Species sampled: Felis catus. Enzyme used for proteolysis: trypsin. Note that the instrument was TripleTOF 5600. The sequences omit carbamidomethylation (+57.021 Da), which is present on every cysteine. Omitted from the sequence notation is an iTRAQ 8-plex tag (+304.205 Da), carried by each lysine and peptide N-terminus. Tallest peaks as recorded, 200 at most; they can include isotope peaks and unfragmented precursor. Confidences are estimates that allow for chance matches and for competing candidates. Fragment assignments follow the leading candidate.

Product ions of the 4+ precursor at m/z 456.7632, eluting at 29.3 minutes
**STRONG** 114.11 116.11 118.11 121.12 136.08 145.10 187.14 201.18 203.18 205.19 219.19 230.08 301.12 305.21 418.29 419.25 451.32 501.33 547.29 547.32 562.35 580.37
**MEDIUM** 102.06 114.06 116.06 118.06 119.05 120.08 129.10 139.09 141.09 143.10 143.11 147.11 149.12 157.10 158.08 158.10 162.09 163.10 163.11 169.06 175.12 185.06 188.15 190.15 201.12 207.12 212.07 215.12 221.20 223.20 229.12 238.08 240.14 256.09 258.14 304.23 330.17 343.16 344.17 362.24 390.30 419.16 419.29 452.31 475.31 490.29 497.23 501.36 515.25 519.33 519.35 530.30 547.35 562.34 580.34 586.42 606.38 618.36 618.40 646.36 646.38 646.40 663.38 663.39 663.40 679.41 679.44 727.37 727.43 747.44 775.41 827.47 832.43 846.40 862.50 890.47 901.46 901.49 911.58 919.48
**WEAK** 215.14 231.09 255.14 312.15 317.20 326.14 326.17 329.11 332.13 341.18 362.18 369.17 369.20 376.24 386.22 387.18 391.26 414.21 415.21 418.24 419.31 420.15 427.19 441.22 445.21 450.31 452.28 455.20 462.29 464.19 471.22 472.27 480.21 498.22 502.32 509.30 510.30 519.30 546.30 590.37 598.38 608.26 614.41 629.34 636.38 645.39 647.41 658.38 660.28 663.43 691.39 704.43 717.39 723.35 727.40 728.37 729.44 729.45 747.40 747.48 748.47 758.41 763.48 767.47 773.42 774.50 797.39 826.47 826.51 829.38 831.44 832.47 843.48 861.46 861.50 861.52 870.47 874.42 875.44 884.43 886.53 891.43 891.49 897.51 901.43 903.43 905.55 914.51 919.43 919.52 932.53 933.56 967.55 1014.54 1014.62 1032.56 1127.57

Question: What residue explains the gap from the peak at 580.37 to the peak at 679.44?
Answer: The match is valine (V): gap 99.07, residue mass 99.07.

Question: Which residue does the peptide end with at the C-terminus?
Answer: Lysine (K).

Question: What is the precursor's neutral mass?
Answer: M = (m/z − 1.00728) × 4 = 1823.024 Da.

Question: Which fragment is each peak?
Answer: 451.32 y1 +K, 580.37 y2 +E, 679.44 y3 +V, 419.25 b1 +N, 490.29 b2 +A, 547.32 b3 +G, 646.38 b4 +V, 775.41 b5 +E, 832.43 b6 +G, 919.48 b7 +S, 1032.56 b8 +L, 562.35 y2-H2O, 774.50 y4-H2O, 629.34 b4-NH3, 758.41 b5-NH3, 901.46 b7-H2O, 1014.54 b8-H2O, 391.26 a1, 462.29 a2, 519.33 a3, 891.49 a7, 452.28 precursor-H2O^4, 240.14 int. GSL-H2O, 258.14 int. GSL, 343.16 int. GVEG, 387.18 int. EGSL, 102.06 Imm-E, 305.21 intact tag, 114.11 reporter ion, 116.11 reporter ion, 118.11 reporter ion, 121.12 reporter ion

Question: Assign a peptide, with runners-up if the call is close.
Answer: NAGVEGSLIVEK
Probability correct: 90%
Next best: nothing close

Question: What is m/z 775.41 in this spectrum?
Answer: It is b5 at m/z 775.41: the first 5 residues (NAGVE), charge 1+.

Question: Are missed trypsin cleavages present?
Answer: Zero.

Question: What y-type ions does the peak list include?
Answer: y1, y2 and y3.